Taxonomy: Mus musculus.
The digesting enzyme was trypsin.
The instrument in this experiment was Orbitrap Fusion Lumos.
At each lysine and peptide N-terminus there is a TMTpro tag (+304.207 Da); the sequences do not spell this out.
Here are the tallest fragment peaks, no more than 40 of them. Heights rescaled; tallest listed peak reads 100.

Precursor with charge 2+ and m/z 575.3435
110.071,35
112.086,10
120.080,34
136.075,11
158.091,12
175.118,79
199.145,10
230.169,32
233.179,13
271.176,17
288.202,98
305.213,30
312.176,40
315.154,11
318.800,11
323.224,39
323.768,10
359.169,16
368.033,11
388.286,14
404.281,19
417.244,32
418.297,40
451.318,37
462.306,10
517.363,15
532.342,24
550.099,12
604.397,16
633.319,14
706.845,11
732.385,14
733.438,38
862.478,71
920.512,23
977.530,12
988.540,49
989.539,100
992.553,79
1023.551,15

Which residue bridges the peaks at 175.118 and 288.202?
gap=113.084; residue=leucine or isoleucine (L/I); residue mass=113.084

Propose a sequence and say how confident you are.
LVSEELR
Est. probability: 98%

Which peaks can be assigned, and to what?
{"y1": 175.118, "y2": 288.202, "y3": 417.244, "y5": 633.319, "y6": 732.385, "b1": 418.297, "b2": 517.363, "b3": 604.397, "b4": 733.438, "b5": 862.478, "y1-NH3": 158.091, "y2-NH3": 271.176, "R-NH3 immonium": 112.086, "intact tag": 305.213}

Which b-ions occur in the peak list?
b1, b2, b3, b4 and b5.

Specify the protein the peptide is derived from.
Alpha-protein kinase 3 (Alpk3, Q924C5), residues 1383 to 1389.